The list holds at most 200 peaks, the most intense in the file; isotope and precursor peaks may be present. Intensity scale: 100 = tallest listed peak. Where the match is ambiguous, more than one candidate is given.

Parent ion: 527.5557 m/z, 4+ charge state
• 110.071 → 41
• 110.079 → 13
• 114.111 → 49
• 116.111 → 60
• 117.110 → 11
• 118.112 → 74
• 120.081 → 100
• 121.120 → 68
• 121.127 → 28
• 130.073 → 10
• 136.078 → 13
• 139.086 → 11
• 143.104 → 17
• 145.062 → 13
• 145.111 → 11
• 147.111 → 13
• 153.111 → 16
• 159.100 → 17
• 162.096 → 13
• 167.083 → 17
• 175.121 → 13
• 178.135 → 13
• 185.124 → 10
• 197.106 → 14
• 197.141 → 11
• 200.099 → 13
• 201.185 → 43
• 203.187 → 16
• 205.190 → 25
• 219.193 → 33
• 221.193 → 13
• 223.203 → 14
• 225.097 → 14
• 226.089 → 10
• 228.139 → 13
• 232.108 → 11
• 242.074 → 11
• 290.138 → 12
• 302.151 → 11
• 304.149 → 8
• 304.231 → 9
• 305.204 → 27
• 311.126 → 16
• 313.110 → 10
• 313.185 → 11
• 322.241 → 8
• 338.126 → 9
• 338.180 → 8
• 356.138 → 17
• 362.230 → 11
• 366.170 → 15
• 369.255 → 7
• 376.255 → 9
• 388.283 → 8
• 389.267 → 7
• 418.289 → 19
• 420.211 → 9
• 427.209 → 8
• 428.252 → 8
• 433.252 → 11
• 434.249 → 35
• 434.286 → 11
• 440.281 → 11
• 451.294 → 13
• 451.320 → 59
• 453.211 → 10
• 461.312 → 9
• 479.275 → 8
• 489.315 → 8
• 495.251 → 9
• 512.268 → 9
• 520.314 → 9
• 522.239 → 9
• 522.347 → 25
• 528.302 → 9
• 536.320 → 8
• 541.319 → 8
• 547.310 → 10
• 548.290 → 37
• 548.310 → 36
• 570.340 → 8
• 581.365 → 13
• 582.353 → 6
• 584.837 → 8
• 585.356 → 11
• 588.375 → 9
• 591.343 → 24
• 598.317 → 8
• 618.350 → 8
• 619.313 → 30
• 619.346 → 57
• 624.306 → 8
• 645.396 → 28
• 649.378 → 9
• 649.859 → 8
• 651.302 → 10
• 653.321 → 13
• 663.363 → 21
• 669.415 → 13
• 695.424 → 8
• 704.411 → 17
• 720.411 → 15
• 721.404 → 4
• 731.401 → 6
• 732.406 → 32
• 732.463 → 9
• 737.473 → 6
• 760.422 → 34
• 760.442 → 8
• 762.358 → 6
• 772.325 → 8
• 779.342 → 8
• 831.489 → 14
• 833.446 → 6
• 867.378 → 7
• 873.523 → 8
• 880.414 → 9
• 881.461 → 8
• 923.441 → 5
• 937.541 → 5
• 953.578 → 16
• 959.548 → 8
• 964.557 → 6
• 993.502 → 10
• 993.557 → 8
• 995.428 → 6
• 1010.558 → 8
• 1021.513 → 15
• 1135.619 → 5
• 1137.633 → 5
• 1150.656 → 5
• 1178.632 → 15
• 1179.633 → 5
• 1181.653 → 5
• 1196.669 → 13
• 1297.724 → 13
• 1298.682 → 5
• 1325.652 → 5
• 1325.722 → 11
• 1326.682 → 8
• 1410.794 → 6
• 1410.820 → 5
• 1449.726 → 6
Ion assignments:
- y1+ +K(itraq8), 451.320
- y2+ +A, 522.347
- y3+ +F, 669.415
- b1+ +(itraq8)-L, 418.289
- b2+ +Y, 581.365
- b3+ +R, 737.473
- b7+, 1196.669
- b8+ +E, 1325.722
- b8++, 663.363
- y1-NH3+, 434.286
- b5-NH3+, 964.557
- a8+, 1297.724
- immonium Y, 136.078
- reporter, 114.111
- reporter, 116.111
- reporter, 117.110
- reporter, 118.112
- reporter, 121.120
Best hit: (itraq8)-LYRPFQSELFAK(itraq8)
Probability: 0.90
PTMs: an iTRAQ 8-plex tag on the N-terminus and an iTRAQ 8-plex tag on K12
Formula: C86[13C]14H155N23[15N]2O24
Monoisotopic mass: 2106.2087 Da
Intensity explained: 22%
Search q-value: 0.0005
From protein: mitogen-activated protein kinase (BAG5, A0ABI8A0X1)
Location: 58-69
Species: Felis catus
Neutral mass: 2106.194 Da
Order not fixed by the main ion series: P4-S7

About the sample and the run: This sample is of Felis catus origin. Conditions of this sample: time: 7 days post-infection. Digestion was done with trypsin. Data were collected on TripleTOF 5600.